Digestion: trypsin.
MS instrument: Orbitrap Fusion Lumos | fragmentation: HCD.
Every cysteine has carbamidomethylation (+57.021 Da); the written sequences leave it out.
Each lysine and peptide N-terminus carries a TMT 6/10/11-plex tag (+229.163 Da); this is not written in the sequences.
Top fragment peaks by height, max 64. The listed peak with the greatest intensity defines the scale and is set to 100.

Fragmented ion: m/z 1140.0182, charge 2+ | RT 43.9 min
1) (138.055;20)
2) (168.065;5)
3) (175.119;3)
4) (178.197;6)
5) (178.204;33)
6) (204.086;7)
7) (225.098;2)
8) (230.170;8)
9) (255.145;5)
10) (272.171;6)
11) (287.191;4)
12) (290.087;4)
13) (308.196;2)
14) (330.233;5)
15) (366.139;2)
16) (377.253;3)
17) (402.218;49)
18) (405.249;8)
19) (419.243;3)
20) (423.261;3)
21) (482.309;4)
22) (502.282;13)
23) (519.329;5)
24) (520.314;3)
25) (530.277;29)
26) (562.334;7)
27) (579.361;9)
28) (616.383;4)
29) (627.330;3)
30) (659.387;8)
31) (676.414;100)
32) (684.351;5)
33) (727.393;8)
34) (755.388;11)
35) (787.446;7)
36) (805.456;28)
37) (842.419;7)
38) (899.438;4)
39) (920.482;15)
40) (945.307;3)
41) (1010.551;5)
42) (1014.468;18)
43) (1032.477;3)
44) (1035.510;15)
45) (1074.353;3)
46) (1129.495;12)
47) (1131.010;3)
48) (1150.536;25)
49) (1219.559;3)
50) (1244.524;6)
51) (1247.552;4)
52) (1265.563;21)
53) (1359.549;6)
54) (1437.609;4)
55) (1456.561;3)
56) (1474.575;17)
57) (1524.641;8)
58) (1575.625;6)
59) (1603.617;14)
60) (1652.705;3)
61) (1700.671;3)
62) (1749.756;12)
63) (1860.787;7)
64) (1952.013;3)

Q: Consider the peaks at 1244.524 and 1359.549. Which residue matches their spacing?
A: Peak-to-peak difference 115.025; matches aspartate (D), residue mass 115.027.

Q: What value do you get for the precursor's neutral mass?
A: (m/z − 1.00728) × 2 = 2278.022 Da.

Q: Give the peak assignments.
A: y1 at 175.119, whole tag at 230.170, y2-NH3 at 255.145, y2 at 272.171, b1 at 287.191, int. PPL at 308.196, b2 at 402.218, int. PPPL at 405.249, y4 at 482.309, a3 at 502.282, b3 at 530.277, y5-NH3 at 562.334, y5 at 579.361, b4 at 627.330, y6-NH3 at 659.387, y6 at 676.414, b5 at 684.351, a6 at 727.393, b6 at 755.388, y7-H2O at 787.446, y7 at 805.456, b7 at 842.419, b8 at 899.438, y8 at 920.482, b9 at 1014.468, y9 at 1035.510, b10 at 1129.495, precursor-H2O++ at 1131.010, y10 at 1150.536, b11 at 1244.524, y11-H2O at 1247.552, y11 at 1265.563, b12 at 1359.549, y13 at 1437.609, b13-H2O at 1456.561, b13 at 1474.575, y14 at 1524.641, a14 at 1575.625, b14 at 1603.617, y16 at 1652.705, b15 at 1700.671, y17 at 1749.756, y18-NH3 at 1860.787

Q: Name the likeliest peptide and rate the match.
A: GDQPGASGDN[+0.9840]DDDEPPPLPR
Est. probability: 99%
Lower-ranked matches: none